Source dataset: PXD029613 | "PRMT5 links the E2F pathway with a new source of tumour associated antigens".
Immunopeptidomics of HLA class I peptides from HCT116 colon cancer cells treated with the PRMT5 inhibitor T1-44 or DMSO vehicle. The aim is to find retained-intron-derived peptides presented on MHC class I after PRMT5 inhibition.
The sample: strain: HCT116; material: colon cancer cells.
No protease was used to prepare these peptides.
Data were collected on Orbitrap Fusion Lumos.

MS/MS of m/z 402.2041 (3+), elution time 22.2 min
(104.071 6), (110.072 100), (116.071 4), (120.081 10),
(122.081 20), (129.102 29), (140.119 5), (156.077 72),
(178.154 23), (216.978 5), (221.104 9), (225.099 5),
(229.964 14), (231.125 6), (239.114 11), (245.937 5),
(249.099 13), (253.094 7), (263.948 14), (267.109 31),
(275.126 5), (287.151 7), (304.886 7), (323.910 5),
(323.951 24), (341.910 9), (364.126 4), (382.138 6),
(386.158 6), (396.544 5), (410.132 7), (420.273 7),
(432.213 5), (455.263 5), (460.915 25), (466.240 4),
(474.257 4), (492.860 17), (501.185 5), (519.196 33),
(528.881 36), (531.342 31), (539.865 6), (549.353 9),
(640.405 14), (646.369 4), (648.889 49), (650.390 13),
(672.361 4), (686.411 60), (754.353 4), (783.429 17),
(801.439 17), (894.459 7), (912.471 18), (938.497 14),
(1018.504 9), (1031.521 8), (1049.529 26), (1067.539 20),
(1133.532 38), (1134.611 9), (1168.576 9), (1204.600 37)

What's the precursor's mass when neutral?
Computed: 1203.590 Da. Method: (m/z − 1.00728) × 3.

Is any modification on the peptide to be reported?
Negative.

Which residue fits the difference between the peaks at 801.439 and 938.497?
The match is histidine (H): gap 137.058, residue mass 137.059.

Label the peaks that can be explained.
{"immonium H": 110.072, "immonium F": 120.081, "y1+": 156.077, "internal HD-CO": 225.099, "a2+": 239.114, "b2-H2O+": 249.099, "internal HD": 253.094, "b2+": 267.109, "internal EHD-H2O": 364.126, "internal EHD": 382.138, "b3-H2O+": 386.158, "b4-H2O+": 501.185, "b4+": 519.196, "internal FRVK": 531.342, "y5+": 686.411, "y6-H2O+": 783.429, "y6+": 801.439, "y7+": 938.497, "b8-H2O+": 1031.521, "b8+": 1049.529, "y8+": 1067.539, "precursor+": 1204.600}

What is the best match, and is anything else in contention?
HEHDFRVKH
Assignment confidence: 99%

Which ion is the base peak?
m/z 110.072 is immonium H: the immonium ion of histidine.

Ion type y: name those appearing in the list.
y1, y5, y6, y7 and y8.

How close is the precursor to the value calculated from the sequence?
With a calculated m/z of 402.2039, the error comes to +0.6 ppm.

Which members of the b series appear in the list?
b2, b4 and b8.